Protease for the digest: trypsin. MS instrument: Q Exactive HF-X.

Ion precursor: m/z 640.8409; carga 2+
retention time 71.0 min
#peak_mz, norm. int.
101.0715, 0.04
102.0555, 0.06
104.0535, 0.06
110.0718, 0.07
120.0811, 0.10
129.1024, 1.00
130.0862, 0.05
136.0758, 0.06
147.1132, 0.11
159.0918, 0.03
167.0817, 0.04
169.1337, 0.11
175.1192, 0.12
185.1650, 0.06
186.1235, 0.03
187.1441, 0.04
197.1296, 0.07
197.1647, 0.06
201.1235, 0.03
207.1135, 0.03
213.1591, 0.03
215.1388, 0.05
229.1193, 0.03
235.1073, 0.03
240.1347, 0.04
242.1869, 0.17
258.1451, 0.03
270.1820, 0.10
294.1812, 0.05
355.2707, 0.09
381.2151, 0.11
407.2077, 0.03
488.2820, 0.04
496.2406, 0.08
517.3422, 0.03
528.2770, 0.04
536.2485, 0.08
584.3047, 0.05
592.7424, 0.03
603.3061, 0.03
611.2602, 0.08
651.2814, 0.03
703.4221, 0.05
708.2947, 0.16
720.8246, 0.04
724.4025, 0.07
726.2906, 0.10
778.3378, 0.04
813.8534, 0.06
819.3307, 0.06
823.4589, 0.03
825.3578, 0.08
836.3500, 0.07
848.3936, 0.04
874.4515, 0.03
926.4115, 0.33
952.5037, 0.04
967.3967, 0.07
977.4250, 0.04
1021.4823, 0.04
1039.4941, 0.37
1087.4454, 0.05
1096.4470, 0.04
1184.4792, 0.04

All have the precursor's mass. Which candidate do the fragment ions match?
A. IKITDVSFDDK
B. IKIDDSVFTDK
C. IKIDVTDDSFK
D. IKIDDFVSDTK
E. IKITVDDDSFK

Choose E, IKITVDDDSFK.

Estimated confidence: high, 99%
Annotated peaks: imm F at 120.0811; y1-H2O at 129.1024; y1-NH3 at 130.0862; y1 at 147.1132; b2 at 242.1869; y2 at 294.1812; b3 at 355.2707; y3 at 381.2151; y4 at 496.2406; y10^2 at 584.3047; y5 at 611.2602; y6 at 726.2906; y7 at 825.3578; y8 at 926.4115; y9-H2O at 1021.4823; y9 at 1039.4941